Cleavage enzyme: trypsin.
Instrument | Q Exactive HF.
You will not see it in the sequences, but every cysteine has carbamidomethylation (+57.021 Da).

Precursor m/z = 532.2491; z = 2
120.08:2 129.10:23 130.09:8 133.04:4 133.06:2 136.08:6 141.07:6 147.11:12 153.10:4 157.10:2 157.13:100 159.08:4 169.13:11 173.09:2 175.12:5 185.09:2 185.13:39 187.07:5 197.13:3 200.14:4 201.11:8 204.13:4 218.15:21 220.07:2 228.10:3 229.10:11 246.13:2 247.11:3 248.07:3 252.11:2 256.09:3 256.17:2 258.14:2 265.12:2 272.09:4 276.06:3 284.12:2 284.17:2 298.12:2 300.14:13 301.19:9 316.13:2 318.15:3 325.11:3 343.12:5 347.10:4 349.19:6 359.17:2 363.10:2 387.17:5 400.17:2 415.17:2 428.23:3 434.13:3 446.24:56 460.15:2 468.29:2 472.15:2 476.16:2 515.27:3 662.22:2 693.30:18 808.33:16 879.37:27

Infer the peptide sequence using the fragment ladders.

Precursor m/z 532.2491, charge 2+, neutral mass 1062.484 Da.

y ladder (C-terminus first), start = water + proton (19.018):
y1 147.11: +128.09 = K
y2 218.15: +71.04 = A
y3 349.19: +131.04 = M
y4 446.24: +97.05 = P
y6 693.30: +247.06 = a gap (could be C(+57.02) + S, in either order)
y7 808.33: +115.03 = D
y8 879.37: +71.04 = A
From the final y ion to the full peptide (MH+): 184.12 = a gap (could be A + L/I, in either order)

b series (read from the N-terminus; start 1.007, a proton):
b2 185.13: +184.12 = a gap (could be A + L/I, in either order)
b3 256.17: +71.04 = A

From these steps alone: [184.12 Da]AD[247.06 Da]PMAK.

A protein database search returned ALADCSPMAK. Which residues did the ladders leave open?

The gap of 184.12 is AL, calculated 184.121.
The gap of 247.06 is C(+57.02)S, calculated 247.063.
Calculated mass 1062.484 Da; observed 1062.484 Da.

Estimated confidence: 99%
Identified fragments: [(129.10, "y1-18"), (130.09, "y1-17"), (133.04, "immonium C(cam)"), (147.11, "y1"), (157.10, "internal SP-28"), (157.13, "a2"), (159.08, "internal AD-28"), (185.09, "internal SP"), (185.13, "b2"), (187.07, "internal AD"), (200.14, "y2-18"), (201.11, "internal PM-28"), (218.15, "y2"), (220.07, "internal CS-28"), (229.10, "internal PM"), (248.07, "internal CS"), (256.17, "b3"), (276.06, "internal DC"), (298.12, "internal SPM-18"), (300.14, "internal PMA"), (316.13, "internal SPM"), (347.10, "internal ADC"), (349.19, "y3"), (363.10, "internal DCS"), (387.17, "internal SPMA"), (428.23, "y4-18"), (434.13, "internal ADCS"), (446.24, "y4"), (460.15, "internal DCSP"), (476.16, "internal CSPM"), (515.27, "y5-18"), (693.30, "y6"), (808.33, "y7"), (879.37, "y8")]